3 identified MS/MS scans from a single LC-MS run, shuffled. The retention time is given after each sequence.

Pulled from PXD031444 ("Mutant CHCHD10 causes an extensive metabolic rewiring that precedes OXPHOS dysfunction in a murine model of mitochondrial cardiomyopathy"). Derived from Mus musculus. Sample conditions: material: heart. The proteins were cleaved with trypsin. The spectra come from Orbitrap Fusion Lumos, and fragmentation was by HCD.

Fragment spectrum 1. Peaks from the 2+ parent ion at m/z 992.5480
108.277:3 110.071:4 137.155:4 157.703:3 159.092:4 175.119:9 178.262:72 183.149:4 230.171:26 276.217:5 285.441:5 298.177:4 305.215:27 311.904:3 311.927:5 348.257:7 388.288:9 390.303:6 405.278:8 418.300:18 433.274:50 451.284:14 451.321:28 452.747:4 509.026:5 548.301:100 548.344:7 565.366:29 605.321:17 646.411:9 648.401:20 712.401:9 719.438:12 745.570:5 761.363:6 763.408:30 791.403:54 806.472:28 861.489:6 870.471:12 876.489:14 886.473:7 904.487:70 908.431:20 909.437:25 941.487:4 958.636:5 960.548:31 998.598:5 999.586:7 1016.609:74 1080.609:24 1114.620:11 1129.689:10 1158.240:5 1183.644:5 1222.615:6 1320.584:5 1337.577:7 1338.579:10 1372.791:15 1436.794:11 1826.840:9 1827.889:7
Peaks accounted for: imm(W) = 159.092, int(PIS) = 298.177, whole tag = 305.215, a1 = 405.278, b1 = 433.274, y1 = 451.321, b2 = 548.301, y2 = 565.366, b3 = 605.321, y3-CH4SO = 648.401, y3 = 712.401, y4-CH4SO = 719.438, a4 = 763.408, b4 = 791.403, y5-CH4SO = 806.472, y5 = 870.471, a5 = 876.489, b5-H2O = 886.473, b5 = 904.487, precursor-CH4SO 2+ = 960.548, y7-CH4SO = 1016.609, y7 = 1080.609, b7 = 1114.620, y8-CH4SO = 1129.689, b8-H2O = 1183.644, y10-CH4SO = 1372.791, y10 = 1436.794
Possible sequences:
1. (+304.21)-QN(+0.98)GWLPISAM(+15.99)NK(+304.21), near certain
Recorded at 66.8 min

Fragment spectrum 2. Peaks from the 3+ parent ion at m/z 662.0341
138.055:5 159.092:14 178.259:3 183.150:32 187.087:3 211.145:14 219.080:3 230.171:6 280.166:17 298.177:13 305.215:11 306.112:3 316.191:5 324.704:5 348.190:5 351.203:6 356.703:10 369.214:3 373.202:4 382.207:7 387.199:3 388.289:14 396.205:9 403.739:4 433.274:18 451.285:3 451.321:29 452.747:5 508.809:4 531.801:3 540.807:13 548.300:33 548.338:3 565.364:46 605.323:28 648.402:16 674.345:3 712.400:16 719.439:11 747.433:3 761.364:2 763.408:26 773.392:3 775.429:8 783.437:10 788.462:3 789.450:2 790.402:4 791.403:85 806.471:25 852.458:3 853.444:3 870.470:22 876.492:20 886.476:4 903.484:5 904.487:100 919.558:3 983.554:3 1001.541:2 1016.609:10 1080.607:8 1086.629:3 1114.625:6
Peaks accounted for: imm(W) = 159.092, int(LP-CO) = 183.150, int(LP) = 211.145, int(AM(+15.99)) = 219.080, int(PIS-H2O) = 280.166, int(PIS) = 298.177, whole tag = 305.215, int(SAM(+15.99)) = 306.112, y3-CH4SO 2+ = 324.704, y3-NH3 2+ = 348.190, y3 2+ = 356.703, int(PISA) = 369.214, b1 = 433.274, y1 = 451.321, y7-CH4SO 2+ = 508.809, y7-H2O 2+ = 531.801, y7 2+ = 540.807, b2 = 548.300, y2-NH3 = 548.338, y2 = 565.364, b3 = 605.323, y3-CH4SO = 648.402, y3 = 712.400, y4-CH4SO = 719.439, a4 = 763.408, b4-H2O = 773.392, y4 = 783.437, b4 = 791.403, y5-CH4SO = 806.471, y5-H2O = 852.458, y5-NH3 = 853.444, y5 = 870.470, a5 = 876.492, b5-H2O = 886.476, b5 = 904.487, y6-CH4SO = 919.558, y6 = 983.554, b6 = 1001.541, y7-CH4SO = 1016.609, y7 = 1080.607, a7 = 1086.629, b7 = 1114.625
Possible sequences:
1. (+304.21)-QN(+0.98)GWLPISAM(+15.99)NK(+304.21), near certain
Recorded at 66.9 min

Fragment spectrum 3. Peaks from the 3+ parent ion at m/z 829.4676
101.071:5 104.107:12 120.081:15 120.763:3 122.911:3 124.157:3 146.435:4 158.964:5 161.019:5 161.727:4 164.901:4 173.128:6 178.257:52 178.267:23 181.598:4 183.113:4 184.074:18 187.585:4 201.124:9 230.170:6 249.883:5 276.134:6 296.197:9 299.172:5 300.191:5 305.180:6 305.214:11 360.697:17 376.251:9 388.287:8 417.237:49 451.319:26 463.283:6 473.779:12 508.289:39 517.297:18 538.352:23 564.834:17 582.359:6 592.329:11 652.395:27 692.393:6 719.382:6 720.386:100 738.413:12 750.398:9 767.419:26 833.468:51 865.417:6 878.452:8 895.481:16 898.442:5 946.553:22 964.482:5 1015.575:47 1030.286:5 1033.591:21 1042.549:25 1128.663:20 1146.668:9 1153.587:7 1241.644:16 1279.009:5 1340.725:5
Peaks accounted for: imm(Q) = 101.071, imm(F) = 120.081, int(LS-CO) = 173.128, int(LS-H2O) = 183.113, int(LS) = 201.124, int(QF) = 276.134, int(VAQ) = 299.172, int(SLV) = 300.191, whole tag = 305.214, b1 = 376.251, y1 = 451.319, b2 = 463.283, y2 = 538.352, b3 = 592.329, y3 = 652.395, a4 = 692.393, b4 = 720.386, y4-NH3 = 750.398, y4 = 767.419, b5 = 833.468, y5-NH3 = 878.452, y5 = 895.481, b6 = 946.553, b7-H2O = 1015.575, b7 = 1033.591, y6 = 1042.549, b8-H2O = 1128.663, b8 = 1146.668, y7-NH3 = 1153.587, y8 = 1241.644
Possible sequences:
1. (+304.21)-ASEQILSLVAQFQN(+0.98)NSK(+304.21), near certain
Recorded at 107.8 min